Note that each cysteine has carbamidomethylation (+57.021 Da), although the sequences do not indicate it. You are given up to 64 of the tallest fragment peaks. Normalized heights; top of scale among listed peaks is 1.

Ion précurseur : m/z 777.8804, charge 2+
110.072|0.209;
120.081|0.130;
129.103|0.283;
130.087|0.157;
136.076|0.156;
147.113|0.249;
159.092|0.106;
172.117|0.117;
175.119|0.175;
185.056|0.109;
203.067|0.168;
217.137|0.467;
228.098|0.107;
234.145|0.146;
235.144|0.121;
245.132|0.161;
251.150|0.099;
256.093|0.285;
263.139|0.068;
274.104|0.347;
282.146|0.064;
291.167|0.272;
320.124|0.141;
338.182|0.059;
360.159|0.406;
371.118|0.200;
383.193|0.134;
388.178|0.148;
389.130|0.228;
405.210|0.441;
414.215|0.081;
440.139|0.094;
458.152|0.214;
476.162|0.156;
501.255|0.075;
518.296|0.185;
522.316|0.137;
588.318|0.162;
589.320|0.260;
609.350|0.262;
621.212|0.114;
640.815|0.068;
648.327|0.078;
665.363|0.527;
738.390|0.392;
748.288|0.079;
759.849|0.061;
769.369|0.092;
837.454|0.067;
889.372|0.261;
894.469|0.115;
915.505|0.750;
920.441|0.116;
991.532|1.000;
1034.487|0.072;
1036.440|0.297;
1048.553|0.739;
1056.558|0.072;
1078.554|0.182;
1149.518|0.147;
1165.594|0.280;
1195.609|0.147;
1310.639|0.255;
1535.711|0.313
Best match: MIDFGPGVESPLHR
Est. probability: 90%
Mods: none; Formula: C69H107N19O20S; Precursor error: -12.7 ppm; Matched intensity: 37%; Backbone bonds with an ion: 10 of 13; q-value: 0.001; Precursor neutral mass: 1553.746 Da
Peak assignments: 991.53 is y9, 1048.55 is y10, 217.14 is a2, 360.16 is b3, 738.39 is y6, 609.35 is y5, 1310.64 is y12, 110.07 is imm(H), 175.12 is y1, 245.13 is b2, 1195.61 is y11, 320.12 is internal DFG, 522.32 is y4, 383.19 is internal PGVE, 120.08 is imm(F), 894.47 is y8, 769.37 is parent-NH3++, 837.45 is y7

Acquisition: Biological source: Sordaria macrospora. The sample: material: mycelium; medium: Sordaria Westergaard's medium with 50 nM biotin and 40 mg/L arginine; time: 4 days growth; treatment: biotin boost 10 µM, 30 min; extract: biotin affinity purification (Strep-Tactin). The proteins had been digested by trypsin. Recorded on Q Exactive HF. These are deconvoluted peaks, so an ion of higher charge, the precursor included, can appear at its 1+ m/z.